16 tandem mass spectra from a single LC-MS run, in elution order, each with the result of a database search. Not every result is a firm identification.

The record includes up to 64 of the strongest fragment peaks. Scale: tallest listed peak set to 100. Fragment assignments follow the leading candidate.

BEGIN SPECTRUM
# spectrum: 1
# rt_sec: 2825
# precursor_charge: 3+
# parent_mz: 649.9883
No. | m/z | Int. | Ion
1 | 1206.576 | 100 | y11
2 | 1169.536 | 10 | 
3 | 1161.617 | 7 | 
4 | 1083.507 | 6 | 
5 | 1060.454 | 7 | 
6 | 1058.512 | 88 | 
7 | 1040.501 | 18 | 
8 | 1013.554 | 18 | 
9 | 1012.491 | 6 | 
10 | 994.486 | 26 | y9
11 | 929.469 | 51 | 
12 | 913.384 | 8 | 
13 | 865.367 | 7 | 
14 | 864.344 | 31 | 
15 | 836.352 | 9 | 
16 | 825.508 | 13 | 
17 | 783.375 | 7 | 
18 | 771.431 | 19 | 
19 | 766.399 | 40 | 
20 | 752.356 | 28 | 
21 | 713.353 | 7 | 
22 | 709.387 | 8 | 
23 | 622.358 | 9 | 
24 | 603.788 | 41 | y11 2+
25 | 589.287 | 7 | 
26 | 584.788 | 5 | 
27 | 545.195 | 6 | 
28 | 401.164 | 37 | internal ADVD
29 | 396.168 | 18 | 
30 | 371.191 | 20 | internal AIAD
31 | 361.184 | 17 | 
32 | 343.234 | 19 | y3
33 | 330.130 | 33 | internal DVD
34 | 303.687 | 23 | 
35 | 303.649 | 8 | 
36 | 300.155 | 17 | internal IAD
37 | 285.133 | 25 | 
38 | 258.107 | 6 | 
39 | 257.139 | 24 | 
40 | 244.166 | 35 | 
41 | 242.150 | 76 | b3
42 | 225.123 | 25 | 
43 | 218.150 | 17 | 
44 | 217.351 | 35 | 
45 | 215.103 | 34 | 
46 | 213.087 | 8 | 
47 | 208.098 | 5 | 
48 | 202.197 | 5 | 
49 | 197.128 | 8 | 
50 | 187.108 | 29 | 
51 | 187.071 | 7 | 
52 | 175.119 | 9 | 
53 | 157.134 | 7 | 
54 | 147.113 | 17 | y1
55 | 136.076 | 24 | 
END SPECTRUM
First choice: GAIADVDVPDAEQEGHPVK isolated at M+1 85%
Modifications: none; Matched intensity: 33%; Bonds covered: 5 of 18; Protein match: DUF438 domain-containing protein (IGS65_002525, A0AAX1K3M1); Protein's organism: Streptococcus mutans; Stretches of unproven order: G1-I3, A4-V8, P9-D10, A11-H16, P17-V18

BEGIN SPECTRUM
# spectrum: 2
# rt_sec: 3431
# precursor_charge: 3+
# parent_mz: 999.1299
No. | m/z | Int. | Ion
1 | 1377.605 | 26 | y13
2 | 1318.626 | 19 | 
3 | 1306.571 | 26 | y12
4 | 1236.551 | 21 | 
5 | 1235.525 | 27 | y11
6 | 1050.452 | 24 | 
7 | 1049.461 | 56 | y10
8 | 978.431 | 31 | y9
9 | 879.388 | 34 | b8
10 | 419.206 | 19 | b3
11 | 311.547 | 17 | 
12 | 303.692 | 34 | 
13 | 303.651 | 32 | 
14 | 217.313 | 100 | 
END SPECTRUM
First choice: RFDASTSNPQNVATQAAWANEANSSNSR isolated at M+1 85%
Modifications: none; Matched intensity: 47%; Bonds covered: 7 of 27; Protein match: DNA/RNA non-specific endonuclease (IGS65_001095, A0AAX1K343); Protein's organism: Streptococcus mutans; Stretches of unproven order: R1-D3, A4-N8, P9-Q15, N20-R28

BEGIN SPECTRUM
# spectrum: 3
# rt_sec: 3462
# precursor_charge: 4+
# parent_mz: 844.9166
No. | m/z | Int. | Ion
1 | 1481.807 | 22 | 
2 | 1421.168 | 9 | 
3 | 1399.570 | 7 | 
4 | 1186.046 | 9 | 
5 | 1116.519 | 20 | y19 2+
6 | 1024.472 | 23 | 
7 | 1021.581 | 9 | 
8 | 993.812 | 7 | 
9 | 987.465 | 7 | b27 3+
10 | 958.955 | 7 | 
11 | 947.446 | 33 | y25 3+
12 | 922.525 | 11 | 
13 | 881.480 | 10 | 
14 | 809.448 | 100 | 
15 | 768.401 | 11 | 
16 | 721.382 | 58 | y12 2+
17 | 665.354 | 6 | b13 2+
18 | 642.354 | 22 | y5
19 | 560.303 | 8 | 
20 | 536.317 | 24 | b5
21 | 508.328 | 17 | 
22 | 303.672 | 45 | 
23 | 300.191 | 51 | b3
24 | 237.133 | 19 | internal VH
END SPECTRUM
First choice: SLVVHPATTTHGQMTEEDLRAC(cam)GIEPEQIR isolated at M+1 90%
Modifications: carbamidomethylation on C22; Matched intensity: 45%; Bonds covered: 7 of 29; Protein match: O-acetylhomoserine aminocarboxypropyltransferase/cysteine synthase (IGS65_002430, A0AAX1K3H3); Protein's organism: Streptococcus mutans; Stretches of unproven order: S1-V3, V4-H5, P6-H11, G12-Q13, M14-D18, L19-E25, P26-E27, Q28-R30

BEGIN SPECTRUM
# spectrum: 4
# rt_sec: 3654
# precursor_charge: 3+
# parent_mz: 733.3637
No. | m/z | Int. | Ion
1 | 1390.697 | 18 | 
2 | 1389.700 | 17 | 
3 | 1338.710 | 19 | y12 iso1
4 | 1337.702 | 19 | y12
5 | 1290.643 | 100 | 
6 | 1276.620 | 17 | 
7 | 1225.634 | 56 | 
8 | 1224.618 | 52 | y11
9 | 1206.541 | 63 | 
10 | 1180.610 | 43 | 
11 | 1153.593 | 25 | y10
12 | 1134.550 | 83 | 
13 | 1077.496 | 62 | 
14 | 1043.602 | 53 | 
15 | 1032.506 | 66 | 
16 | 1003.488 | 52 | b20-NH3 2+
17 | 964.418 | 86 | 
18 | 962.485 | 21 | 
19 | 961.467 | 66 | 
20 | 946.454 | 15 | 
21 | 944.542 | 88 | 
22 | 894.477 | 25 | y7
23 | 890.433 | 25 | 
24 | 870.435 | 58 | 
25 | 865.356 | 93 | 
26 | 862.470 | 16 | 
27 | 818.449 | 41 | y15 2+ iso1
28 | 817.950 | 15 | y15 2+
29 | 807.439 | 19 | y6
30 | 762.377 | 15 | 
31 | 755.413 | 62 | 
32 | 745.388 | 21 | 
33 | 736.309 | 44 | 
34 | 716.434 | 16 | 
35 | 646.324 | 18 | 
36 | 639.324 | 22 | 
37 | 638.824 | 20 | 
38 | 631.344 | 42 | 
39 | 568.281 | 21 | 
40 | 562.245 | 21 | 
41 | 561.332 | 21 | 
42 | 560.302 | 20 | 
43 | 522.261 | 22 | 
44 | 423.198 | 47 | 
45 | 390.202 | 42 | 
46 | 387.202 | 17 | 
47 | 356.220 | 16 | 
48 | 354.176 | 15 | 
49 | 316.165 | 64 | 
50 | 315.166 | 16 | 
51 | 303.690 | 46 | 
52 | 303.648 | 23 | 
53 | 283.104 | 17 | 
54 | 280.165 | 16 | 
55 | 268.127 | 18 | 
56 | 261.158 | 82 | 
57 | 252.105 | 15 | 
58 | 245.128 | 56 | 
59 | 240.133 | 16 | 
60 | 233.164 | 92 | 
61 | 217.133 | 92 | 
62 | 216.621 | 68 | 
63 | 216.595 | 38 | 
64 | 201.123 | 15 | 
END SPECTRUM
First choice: SSGDQ(deam)SPTVIASTASPYKFPR isolated at M+1 65% / SSGDQSPTVIASTASPYKFPR isolated at M+2 15%
Protein match: Threonine synthase (IGS65_007990, A0AAX1K1Z2); Protein's organism: Streptococcus mutans

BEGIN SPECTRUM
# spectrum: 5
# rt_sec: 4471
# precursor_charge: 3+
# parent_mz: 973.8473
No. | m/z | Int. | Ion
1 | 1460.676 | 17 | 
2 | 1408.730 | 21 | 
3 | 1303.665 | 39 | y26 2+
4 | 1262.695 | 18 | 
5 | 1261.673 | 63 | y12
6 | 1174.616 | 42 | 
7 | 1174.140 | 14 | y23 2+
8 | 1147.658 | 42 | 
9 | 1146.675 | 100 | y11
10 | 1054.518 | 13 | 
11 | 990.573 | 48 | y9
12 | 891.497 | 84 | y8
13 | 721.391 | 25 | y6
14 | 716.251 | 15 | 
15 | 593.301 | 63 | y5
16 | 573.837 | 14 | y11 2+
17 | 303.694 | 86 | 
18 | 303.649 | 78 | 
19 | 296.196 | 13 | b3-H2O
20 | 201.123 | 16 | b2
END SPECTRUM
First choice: LSLGSDTGGSIRQPAAFN(deam)GVVGIKPTYGR 90%
Modifications: deamidation on N18; Matched intensity: 59%; Bonds covered: 9 of 28; Protein match: Glutamyl-tRNA(Gln) amidotransferase subunit A (gatA, Q8DSG5); Protein's organism: Streptococcus mutans; Stretches of unproven order: L1-S2, G4-D6, T7-F17, G19-V20, G22-I23, P25-R29

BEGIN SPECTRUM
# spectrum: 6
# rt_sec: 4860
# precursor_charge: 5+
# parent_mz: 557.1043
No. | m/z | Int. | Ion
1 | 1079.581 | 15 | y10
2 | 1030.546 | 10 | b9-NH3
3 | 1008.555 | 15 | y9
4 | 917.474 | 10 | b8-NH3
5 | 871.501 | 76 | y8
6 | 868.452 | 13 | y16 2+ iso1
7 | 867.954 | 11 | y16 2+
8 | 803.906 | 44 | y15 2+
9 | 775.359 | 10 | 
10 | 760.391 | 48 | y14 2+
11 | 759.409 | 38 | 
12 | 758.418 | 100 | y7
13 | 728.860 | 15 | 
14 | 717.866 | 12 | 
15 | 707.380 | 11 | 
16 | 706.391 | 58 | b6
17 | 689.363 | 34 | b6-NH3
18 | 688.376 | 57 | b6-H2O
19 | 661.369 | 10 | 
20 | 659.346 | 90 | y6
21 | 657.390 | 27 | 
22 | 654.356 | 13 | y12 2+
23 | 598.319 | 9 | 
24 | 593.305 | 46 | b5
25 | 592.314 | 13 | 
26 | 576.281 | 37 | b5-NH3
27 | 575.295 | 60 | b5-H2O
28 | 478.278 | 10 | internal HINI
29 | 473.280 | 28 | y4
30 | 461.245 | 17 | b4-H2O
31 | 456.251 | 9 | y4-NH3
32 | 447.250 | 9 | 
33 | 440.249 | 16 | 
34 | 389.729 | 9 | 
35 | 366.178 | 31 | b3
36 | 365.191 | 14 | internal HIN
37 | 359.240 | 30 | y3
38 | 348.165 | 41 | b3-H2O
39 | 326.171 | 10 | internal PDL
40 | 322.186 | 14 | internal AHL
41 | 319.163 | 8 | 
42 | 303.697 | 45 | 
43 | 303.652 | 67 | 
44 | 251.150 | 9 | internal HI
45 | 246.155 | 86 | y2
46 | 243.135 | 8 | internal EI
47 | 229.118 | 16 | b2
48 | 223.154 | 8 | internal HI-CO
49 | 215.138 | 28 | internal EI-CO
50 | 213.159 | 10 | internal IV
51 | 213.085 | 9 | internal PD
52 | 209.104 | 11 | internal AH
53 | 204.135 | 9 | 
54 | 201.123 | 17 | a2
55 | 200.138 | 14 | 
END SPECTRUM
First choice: Q(deam)VHINIVEIKSPDLDAHLVGENIAR 80% / QVHIN(deam)IVEIKSPDLDAHLVGENIAR 20%
Protein match: Small ribosomal subunit protein uS3 (rpsC, P59186); Protein's organism: Streptococcus mutans

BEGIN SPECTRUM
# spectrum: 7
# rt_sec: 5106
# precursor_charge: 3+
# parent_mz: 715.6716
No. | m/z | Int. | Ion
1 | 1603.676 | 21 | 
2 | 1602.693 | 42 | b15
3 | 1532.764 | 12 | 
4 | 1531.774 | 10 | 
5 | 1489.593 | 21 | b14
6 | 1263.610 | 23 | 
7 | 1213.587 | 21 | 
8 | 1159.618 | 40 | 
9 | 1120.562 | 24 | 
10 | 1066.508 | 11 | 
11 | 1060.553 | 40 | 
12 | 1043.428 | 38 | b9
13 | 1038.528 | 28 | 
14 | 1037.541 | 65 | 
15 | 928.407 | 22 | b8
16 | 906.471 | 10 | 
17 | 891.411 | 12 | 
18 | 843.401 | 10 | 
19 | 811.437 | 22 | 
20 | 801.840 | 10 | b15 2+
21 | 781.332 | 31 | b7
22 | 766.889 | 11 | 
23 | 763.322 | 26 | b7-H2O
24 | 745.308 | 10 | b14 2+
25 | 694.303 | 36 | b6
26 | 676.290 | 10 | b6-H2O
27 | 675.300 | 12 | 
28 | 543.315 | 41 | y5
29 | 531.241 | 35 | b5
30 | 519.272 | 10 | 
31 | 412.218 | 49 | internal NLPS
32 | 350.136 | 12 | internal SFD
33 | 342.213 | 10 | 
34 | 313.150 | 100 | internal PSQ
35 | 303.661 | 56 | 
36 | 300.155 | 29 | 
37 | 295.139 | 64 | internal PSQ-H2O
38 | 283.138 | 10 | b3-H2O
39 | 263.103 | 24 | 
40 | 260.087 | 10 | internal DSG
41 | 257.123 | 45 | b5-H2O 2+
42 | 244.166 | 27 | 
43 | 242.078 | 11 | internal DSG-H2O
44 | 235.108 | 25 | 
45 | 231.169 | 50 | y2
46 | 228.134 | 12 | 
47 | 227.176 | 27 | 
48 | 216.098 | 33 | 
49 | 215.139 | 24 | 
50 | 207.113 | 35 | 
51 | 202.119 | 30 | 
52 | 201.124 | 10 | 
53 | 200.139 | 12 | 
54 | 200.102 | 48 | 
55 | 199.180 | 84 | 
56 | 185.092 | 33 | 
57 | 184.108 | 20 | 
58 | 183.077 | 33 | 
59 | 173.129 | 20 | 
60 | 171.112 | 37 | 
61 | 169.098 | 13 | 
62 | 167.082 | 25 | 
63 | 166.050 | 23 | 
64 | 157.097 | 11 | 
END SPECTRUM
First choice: GDKTEYSFDSGSTNLPSQVL 90%
Modifications: none; Matched intensity: 38%; Bonds covered: 8 of 19; Protein match: Foldase protein PrsA (prsA, Q8CVC6); Protein's organism: Streptococcus mutans; Stretches of unproven order: G1-E5, S10-N14, P16-Q18, V19-L20

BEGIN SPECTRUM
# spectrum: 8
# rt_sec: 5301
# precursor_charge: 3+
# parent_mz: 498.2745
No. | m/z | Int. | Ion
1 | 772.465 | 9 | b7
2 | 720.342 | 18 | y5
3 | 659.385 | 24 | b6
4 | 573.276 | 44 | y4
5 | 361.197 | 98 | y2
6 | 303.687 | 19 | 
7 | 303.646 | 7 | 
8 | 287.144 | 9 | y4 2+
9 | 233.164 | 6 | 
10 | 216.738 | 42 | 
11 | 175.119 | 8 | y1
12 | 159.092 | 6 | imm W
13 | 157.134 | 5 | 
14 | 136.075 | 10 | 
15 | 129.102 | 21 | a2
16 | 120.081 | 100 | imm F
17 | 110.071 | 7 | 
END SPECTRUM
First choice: VGNKFLIFPDWR isolated at M+1 90%
Modifications: none; Matched intensity: 78%; Bonds covered: 5 of 11; Protein match: TcaA 4th domain-containing protein (IGS65_005415, A0AAX1JZY9); Protein's organism: Streptococcus mutans; Stretches of unproven order: V1-L6, P9-D10

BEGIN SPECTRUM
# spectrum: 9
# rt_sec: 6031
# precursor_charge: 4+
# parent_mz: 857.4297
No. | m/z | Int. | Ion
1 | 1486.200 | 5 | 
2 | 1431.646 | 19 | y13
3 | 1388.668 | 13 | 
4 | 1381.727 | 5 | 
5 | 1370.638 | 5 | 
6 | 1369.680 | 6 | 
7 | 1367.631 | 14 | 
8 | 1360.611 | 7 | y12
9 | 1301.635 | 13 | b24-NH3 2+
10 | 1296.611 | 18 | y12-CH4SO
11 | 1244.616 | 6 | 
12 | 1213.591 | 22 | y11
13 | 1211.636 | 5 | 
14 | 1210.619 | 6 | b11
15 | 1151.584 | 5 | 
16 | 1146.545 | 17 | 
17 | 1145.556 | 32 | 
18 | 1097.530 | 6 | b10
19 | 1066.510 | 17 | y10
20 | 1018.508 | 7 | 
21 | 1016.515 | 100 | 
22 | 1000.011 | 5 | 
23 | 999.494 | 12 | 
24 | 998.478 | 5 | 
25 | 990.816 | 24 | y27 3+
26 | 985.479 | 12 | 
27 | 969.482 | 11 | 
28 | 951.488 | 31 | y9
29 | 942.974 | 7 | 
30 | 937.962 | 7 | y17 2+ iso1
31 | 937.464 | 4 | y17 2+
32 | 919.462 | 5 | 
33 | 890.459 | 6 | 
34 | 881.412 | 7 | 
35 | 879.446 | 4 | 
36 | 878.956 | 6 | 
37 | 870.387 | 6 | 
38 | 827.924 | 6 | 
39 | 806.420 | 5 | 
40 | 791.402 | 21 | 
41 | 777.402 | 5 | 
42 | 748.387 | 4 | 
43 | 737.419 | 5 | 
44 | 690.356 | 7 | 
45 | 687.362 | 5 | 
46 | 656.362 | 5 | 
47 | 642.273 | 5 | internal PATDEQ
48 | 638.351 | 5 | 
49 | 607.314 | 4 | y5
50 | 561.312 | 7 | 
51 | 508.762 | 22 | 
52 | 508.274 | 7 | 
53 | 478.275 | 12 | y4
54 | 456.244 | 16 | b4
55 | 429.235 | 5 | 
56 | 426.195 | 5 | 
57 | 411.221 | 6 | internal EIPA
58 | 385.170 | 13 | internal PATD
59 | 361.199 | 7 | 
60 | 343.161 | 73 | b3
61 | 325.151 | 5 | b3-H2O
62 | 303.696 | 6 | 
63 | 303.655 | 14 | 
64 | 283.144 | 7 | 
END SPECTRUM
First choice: NVEIPATDEQLDKVLSNKAM(ox)FDGSSIEGFVR isolated at M+1 75% / NVEIPATDEQLDKVLSN(deam)KAM(ox)FDGSSIEGFVR 10%
Protein match: Glutamine synthetase (glnA, A0AAX1K149); Protein's organism: Streptococcus mutans

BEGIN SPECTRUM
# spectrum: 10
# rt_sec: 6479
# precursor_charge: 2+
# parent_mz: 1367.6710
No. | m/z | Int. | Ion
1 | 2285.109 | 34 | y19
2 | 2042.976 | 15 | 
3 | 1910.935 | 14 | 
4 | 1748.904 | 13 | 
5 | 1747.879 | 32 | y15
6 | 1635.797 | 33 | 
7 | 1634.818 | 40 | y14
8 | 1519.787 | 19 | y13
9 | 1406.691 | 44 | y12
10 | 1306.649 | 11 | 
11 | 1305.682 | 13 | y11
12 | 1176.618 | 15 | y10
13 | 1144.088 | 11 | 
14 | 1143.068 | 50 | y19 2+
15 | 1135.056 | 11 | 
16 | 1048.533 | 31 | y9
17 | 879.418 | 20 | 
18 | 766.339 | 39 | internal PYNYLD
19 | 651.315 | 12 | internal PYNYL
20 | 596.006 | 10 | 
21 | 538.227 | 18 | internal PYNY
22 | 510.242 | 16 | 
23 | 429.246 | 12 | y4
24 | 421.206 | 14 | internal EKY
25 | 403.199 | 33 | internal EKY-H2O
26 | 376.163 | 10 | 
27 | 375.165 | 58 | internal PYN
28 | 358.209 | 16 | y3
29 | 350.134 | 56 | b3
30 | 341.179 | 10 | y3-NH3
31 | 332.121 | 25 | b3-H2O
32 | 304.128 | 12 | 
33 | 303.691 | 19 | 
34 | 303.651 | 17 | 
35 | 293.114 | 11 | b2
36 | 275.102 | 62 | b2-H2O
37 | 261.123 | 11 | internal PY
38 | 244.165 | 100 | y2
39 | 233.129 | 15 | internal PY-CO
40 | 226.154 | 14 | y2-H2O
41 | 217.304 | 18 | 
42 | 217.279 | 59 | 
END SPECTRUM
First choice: EYGVPYNYLDITEKYDELVANPK isolated at M+1 99%
Modifications: none; Matched intensity: 73%; Bonds covered: 13 of 22; Protein match: Ribonucleoside-diphosphate reductase (SMU_668c, Q8DV42); Protein's organism: Streptococcus mutans; Stretches of unproven order: E1-Y2, P5-Y8, Y15-V19, P22-K23

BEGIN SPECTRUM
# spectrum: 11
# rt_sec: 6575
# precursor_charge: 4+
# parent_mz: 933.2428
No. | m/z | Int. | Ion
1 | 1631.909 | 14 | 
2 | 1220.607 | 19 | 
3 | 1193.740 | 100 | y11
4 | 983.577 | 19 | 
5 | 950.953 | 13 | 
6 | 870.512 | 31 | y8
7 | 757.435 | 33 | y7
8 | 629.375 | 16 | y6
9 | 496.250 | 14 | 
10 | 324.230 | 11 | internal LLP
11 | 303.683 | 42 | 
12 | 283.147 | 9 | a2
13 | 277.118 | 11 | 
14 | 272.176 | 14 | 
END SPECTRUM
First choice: YFNVAGAKPDGSIGEDHSPETHLLPIILQVAQGVR isolated at M+1 55%

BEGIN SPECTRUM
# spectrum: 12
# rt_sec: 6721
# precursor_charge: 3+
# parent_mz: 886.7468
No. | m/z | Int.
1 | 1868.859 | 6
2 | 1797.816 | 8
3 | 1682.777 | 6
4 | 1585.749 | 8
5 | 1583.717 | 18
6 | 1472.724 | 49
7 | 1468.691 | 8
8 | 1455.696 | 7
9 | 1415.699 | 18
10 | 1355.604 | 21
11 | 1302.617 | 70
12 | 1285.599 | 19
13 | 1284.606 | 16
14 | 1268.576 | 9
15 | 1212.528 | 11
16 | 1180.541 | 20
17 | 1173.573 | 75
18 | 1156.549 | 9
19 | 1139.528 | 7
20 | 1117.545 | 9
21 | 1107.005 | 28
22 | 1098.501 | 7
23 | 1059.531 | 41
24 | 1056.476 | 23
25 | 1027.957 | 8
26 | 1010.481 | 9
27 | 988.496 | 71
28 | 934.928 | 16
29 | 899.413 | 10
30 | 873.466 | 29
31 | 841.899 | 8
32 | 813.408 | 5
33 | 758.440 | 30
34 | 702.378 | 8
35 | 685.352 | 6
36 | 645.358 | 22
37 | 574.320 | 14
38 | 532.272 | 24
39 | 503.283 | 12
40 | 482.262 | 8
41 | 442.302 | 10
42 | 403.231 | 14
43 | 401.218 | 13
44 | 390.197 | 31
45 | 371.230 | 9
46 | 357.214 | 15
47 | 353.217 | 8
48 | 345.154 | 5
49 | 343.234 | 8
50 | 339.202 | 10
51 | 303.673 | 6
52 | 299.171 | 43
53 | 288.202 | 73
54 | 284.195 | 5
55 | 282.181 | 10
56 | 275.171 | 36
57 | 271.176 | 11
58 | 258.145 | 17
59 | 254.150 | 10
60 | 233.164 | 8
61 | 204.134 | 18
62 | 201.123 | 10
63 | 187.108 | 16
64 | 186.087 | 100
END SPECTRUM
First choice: unknown

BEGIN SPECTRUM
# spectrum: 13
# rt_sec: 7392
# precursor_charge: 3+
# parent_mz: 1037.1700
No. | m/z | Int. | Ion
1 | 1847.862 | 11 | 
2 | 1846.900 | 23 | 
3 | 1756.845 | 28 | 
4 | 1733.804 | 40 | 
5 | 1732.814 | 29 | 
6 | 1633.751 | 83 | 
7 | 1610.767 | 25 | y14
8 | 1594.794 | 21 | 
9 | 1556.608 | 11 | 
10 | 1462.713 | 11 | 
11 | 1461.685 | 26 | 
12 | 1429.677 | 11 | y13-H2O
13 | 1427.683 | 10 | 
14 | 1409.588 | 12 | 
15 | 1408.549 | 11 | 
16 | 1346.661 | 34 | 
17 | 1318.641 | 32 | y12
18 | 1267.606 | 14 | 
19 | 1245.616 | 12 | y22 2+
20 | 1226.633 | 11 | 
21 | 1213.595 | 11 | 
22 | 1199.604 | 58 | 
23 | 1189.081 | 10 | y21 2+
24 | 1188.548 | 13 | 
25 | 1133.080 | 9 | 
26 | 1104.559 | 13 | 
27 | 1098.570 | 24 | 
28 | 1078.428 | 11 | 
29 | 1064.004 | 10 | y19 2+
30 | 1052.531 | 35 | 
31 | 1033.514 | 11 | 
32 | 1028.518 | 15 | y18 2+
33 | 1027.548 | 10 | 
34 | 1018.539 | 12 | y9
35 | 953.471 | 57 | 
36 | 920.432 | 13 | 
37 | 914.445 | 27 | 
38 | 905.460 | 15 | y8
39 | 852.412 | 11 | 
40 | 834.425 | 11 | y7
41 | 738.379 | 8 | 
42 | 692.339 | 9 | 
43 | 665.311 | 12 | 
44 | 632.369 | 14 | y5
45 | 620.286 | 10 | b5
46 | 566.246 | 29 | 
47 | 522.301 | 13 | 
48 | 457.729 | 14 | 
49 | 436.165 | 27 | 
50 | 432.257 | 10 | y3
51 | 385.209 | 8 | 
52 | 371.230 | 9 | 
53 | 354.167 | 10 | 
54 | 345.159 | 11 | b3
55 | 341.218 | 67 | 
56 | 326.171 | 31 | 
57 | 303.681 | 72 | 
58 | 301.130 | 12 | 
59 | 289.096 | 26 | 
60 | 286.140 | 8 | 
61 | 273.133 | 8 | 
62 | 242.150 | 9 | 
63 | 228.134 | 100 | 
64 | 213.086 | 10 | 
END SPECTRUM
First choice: ALC(cam)QFISYAGQIFYQ(deam)GQDIASDSIKER 45% / ALC(cam)QFISYAGQ(deam)IFYQGQDIASDSIKER 40%
Protein match: Putative ABC transporter ATP-binding protein SMU_1934c (sdcBA, Q93D97); Protein's organism: Streptococcus mutans

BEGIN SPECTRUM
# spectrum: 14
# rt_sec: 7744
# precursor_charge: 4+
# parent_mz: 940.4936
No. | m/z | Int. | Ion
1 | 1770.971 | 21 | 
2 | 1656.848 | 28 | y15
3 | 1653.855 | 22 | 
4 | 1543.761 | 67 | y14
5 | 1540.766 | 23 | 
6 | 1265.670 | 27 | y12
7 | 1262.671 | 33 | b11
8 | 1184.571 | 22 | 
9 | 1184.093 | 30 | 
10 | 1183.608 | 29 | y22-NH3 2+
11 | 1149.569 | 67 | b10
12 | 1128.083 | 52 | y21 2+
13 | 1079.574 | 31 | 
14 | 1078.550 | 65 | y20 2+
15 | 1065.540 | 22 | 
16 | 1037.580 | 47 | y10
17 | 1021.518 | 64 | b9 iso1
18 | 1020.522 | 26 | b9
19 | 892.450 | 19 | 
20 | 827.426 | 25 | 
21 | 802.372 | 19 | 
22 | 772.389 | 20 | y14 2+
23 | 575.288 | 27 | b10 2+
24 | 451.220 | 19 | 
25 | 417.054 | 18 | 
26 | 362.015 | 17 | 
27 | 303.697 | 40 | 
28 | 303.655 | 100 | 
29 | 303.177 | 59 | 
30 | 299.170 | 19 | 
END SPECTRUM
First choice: VTDYKTALQELLQVDGDVLIDYEVLKESGPAHAK isolated at M+1 85%
Modifications: none; Matched intensity: 52%; Bonds covered: 9 of 33; Protein match: Ribonuclease 3 (rnc, Q8DT66); Protein's organism: Streptococcus mutans; Stretches of unproven order: V1-Q9, L12-Q13, D15-L19, D21-Y22, E23-V24, L25-K34

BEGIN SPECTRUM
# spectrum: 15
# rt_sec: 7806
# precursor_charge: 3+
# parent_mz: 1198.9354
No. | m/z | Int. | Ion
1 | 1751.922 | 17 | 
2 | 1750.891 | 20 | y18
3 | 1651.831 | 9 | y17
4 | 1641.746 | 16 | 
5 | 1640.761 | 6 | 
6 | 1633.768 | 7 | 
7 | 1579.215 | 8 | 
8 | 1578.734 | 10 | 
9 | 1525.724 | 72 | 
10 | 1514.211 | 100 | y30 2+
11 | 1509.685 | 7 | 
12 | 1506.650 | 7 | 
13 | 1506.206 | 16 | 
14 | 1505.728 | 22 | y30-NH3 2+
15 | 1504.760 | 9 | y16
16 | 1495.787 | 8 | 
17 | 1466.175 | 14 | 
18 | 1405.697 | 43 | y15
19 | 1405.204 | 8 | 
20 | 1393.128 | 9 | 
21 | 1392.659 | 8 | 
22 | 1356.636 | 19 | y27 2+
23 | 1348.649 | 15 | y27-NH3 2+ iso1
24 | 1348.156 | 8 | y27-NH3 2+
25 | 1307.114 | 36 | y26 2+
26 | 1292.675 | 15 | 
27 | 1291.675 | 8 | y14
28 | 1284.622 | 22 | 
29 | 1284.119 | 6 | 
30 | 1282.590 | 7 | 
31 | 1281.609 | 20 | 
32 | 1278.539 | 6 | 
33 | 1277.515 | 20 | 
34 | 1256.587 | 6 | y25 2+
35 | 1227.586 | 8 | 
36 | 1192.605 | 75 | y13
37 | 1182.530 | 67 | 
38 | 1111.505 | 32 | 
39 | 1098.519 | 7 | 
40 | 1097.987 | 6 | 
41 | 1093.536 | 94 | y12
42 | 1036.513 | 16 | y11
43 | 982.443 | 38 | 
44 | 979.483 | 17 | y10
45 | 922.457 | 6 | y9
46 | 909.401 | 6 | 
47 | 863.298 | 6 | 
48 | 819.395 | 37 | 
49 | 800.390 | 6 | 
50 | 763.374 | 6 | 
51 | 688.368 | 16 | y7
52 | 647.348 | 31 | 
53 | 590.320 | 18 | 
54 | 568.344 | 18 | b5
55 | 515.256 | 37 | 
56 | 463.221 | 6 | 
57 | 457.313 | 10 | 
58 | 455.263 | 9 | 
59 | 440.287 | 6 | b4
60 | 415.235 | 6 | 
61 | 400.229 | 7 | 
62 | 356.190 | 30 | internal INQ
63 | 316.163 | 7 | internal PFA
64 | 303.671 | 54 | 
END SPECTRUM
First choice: LVINQPFAVTSTEGSYDVFVNVVGGGYAGQSGAIR + a sodium ion in place of a proton (+21.982 Da) (site open) 40%

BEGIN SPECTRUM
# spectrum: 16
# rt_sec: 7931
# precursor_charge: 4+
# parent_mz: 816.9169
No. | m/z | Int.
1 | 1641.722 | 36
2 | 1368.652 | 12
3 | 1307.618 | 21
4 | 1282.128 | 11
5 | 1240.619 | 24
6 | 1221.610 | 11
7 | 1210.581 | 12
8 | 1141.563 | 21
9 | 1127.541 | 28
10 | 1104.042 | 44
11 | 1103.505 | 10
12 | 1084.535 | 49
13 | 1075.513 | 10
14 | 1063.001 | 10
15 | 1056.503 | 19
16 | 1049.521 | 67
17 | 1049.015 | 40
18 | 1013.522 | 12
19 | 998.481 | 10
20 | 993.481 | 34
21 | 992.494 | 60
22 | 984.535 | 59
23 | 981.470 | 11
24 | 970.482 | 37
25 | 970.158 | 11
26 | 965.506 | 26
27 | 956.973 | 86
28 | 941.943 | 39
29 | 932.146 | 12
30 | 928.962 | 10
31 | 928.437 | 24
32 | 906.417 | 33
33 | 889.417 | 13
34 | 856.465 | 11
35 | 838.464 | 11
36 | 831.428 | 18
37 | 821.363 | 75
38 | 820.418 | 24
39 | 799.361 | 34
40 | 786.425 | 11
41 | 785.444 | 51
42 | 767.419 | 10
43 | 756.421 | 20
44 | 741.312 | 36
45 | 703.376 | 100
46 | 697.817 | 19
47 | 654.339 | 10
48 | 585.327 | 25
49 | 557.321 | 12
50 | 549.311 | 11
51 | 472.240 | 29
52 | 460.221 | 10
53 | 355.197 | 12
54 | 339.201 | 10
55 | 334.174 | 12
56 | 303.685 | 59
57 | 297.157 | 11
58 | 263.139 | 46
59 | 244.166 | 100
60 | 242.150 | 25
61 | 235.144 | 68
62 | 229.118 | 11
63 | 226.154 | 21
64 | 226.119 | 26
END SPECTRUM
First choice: unidentified

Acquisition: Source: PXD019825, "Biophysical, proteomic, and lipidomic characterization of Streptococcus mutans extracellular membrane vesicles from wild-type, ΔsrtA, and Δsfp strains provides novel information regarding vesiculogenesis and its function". The sample derives from Streptococcus mutans serotype C. Bligh and Dyer protein extraction, trypsin/Lys-C digestion, nanoLC on C18 with a 260 min gradient, Q Exactive HF Orbitrap, label-free, data-dependent acquisition. Experimental condition: material: cytoplasmic membrane; medium: Terleckyj defined medium; genotype: wild type. Cleaved with trypsin. The instrument was Q Exactive HF.